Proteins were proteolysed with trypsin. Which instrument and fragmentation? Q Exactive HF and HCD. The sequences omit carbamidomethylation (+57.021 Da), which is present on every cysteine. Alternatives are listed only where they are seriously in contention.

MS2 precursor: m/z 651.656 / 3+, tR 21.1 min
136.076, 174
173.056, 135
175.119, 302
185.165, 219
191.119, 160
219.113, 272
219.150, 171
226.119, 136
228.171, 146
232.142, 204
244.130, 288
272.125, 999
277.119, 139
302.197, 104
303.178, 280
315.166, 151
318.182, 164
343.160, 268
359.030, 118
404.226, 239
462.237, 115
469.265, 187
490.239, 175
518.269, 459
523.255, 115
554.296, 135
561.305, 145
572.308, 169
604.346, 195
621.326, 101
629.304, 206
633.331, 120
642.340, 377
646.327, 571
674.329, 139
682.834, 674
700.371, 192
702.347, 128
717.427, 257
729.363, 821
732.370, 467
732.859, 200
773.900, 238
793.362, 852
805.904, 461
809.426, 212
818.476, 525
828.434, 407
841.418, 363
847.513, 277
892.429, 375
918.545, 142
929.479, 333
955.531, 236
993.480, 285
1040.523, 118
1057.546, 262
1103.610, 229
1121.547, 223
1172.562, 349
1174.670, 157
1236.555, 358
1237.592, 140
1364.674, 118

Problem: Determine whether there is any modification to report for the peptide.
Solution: Yes, it bears oxidation on M12.

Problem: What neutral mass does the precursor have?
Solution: Multiplying (m/z − 1.00728) by 3 gives a neutral mass of 1951.946 Da.

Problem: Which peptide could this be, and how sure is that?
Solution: GDVAFVKDQTVM(ox)QNTAGR
Certainty: 99%
Other contenders: none found

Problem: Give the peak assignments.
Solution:
| m/z | ion |
|---|---|
| 173.056 | b2 |
| 175.119 | y1 |
| 191.119 | internal AF-CO |
| 219.113 | internal AF |
| 228.171 | internal VK |
| 232.142 | y2 |
| 244.130 | a3 |
| 272.125 | b3 |
| 303.178 | y3 |
| 315.166 | a4 |
| 318.182 | internal VAF |
| 343.160 | b4 |
| 404.226 | y4 |
| 518.269 | y5 |
| 629.304 | y6-NH3 |
| 646.327 | y6 |
| 674.329 | y12-NH3++ |
| 682.834 | y12++ |
| 700.371 | b7-NH3 |
| 729.363 | y7-CH4SO |
| 732.370 | y13++ |
| 773.900 | y14-CH4SO++ |
| 793.362 | y7 |
| 805.904 | y14++ |
| 809.426 | y15-CH4SO++ |
| 828.434 | y8-CH4SO |
| 841.418 | y15++ |
| 892.429 | y8 |
| 929.479 | y9-CH4SO |
| 993.480 | y9 |
| 1057.546 | y10-CH4SO |
| 1121.547 | y10 |
| 1172.562 | y11-CH4SO |
| 1236.555 | y11 |
| 1364.674 | y12 |

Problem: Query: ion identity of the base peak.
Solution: The m/z 272.125 peak is b3, meaning the first 3 residues (GDV), charge 1+.

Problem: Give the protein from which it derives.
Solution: Serotransferrin (TF, A0A452RUE7, Ursus americanus), residues 558 to 575 (shared; other genes: 2).

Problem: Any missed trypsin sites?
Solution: After K7; 1 in total.